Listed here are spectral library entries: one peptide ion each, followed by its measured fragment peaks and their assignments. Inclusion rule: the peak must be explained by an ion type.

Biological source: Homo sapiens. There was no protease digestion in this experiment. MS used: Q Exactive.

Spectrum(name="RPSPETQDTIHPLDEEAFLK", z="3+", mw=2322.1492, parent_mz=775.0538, peak_list=[(120.079, 19, "immonium F"), (129.102, 12, "y1-H2O"), (147.112, 21, "y1"), (260.196, 22, "y2"), (655.292, 12, "internal PLDEEA"), (911.417, 35, "b8"), (994.457, 23, "b9-H2O"), (1012.464, 44, "b9"), (1061.546, 223, "y9"), (1097.549, 21, "a10"), (1125.551, 144, "b10"), (1180.597, 19, "y10-H2O"), (1198.603, 70, "y10"), (1234.616, 24, "a11"), (1262.599, 122, "b11"), (1587.772, 24, "b14"), (1716.797, 20, "b15"), (1845.856, 76, "b16"), (1916.900, 147, "b17"), (2063.960, 117, "b18"), (2323.143, 1000, "precursor")])
Conf.: 0.99

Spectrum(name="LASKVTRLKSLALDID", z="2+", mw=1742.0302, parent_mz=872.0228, peak_list=[(185.128, 22, "b2"), (201.124, 15, "internal VT"), (216.135, 19, "internal SK"), (229.119, 15, "y2-H2O"), (300.154, 21, "internal ALD"), (385.246, 13, "internal SLAL"), (400.255, 16, "b4"), (499.325, 24, "b5"), (756.465, 16, "b7"), (869.555, 34, "b8"), (997.650, 87, "b9"), (1197.765, 117, "b11"), (1268.794, 107, "b12"), (1381.879, 247, "b13"), (1478.908, 68, "b14-H2O"), (1496.914, 558, "b14"), (1581.993, 64, "a15"), (1610.004, 349, "b15"), (1743.040, 1000, "precursor")])
Conf.: 0.99

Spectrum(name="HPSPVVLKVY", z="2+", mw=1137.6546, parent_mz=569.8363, peak_list=[(136.076, 686, "immonium Y"), (182.081, 505, "y1"), (235.119, 965, "b2"), (281.149, 224, "y2"), (304.140, 158, "b3-H2O"), (479.300, 170, "b9++"), (480.281, 180, "internal PSPVV"), (537.373, 189, "internal PVVLK"), (599.331, 315, "b6-H2O"), (617.342, 362, "b6"), (712.413, 459, "b7-H2O"), (730.427, 1000, "b7"), (840.511, 193, "b8-H2O"), (858.519, 347, "b8"), (939.580, 532, "b9-H2O"), (1001.603, 158, "y9")])
Conf.: 0.99

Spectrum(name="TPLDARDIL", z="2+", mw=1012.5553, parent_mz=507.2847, peak_list=[(132.102, 94, "y1"), (171.112, 180, "a2"), (183.149, 140, "internal PL-CO"), (199.107, 116, "b2"), (211.143, 74, "internal PL"), (245.186, 25, "y2"), (312.191, 31, "b3"), (427.218, 23, "b4"), (441.735, 23, "b8++"), (516.309, 18, "y4"), (587.350, 359, "y5"), (684.369, 34, "y6-H2O"), (685.344, 23, "y6-NH3"), (702.378, 800, "y6"), (769.378, 128, "b7"), (815.461, 712, "y7"), (912.514, 1000, "y8"), (1013.561, 211, "precursor")])
Conf.: 0.99

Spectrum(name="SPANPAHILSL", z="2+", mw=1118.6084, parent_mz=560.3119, peak_list=[(132.102, 395, "y1"), (157.097, 194, "a2"), (185.092, 189, "b2"), (201.123, 183, "y2-H2O"), (219.134, 236, "y2"), (238.119, 83, "b3-H2O"), (256.129, 112, "b3"), (306.156, 89, "internal PAH"), (370.172, 146, "b4"), (419.240, 98, "internal PAHI"), (516.795, 77, "y10++"), (532.323, 73, "internal PAHIL"), (619.357, 72, "internal PAHILS"), (647.328, 63, "a7"), (657.314, 89, "b7-H2O"), (675.320, 1000, "b7"), (750.452, 252, "y7"), (788.407, 496, "b8"), (901.491, 324, "b9"), (970.508, 240, "b10-H2O"), (971.497, 148, "b10-NH3")])
Conf.: 0.99

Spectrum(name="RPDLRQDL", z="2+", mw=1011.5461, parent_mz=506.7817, peak_list=[(254.161, 16, "b2"), (369.188, 49, "b3"), (497.779, 16, "precursor-H2O++"), (531.286, 10, "y4"), (621.349, 11, "b5-NH3"), (638.374, 15, "b5"), (644.373, 78, "y5"), (759.399, 16, "y6"), (856.452, 35, "y7"), (864.428, 24, "b7-NH3"), (881.457, 111, "b7"), (1012.551, 1000, "precursor")])
Conf.: 0.99